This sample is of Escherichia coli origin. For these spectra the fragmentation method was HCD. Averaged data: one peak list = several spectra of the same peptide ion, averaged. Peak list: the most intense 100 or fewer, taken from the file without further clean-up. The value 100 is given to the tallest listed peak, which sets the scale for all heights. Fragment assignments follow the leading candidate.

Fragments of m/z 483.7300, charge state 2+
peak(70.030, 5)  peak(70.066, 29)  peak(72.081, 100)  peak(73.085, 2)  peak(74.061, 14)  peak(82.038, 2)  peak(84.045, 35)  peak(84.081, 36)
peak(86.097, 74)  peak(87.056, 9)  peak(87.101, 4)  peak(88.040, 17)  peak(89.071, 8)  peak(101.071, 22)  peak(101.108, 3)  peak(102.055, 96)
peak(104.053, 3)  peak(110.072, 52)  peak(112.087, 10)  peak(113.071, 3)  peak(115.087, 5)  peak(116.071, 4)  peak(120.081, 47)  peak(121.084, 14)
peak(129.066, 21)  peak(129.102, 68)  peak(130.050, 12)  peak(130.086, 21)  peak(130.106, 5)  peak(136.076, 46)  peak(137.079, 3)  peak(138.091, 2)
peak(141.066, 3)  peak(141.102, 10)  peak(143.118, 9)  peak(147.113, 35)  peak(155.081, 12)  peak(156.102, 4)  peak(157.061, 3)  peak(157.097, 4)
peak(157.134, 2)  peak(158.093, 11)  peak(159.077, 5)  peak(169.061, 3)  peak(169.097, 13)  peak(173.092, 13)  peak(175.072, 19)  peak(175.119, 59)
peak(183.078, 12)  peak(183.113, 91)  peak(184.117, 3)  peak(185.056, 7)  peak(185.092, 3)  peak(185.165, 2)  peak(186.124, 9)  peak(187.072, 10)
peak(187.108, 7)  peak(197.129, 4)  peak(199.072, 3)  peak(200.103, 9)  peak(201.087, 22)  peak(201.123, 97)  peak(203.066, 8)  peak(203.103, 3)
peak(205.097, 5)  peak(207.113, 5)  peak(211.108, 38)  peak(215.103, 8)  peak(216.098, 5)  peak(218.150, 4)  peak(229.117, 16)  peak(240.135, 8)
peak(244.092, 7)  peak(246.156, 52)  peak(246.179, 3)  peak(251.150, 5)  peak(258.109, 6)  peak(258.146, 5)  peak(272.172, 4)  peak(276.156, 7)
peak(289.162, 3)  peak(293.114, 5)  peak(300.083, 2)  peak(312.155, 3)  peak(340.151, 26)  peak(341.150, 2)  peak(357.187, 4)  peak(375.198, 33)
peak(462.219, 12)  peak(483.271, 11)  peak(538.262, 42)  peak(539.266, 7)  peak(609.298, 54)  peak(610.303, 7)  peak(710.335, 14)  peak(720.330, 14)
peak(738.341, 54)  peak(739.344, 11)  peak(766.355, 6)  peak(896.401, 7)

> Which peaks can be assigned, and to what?
175.119 is y1 +R, 246.156 is y2 +A, 375.198 is y3 +E, 538.262 is y4 +Y, 609.298 is y5 +A, 738.341 is y6 +E, 229.117 is b2 +EV, 158.093 is y1-NH3, 357.187 is y3-H2O, 720.330 is y6-H2O, 211.108 is b2-H2O, 340.151 is b3-H2O, 102.055 is a1, 201.123 is a2, 173.092 is internal EA-CO, 183.078 is internal EA-H2O, 201.087 is internal EA, 293.114 is internal YE, 72.081 is V immonium, 84.045 is E-H2O immonium, 112.087 is R-NH3 immonium, 136.076 is Y immonium, 73.085 is V immonium 13C, 137.079 is Y immonium 13C, 341.150 is b3-H2O 13C, 539.266 is y4 13C, 610.303 is y5 13C, 739.344 is y6 13C

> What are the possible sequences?
EVEAYEAR
Conf.: 99%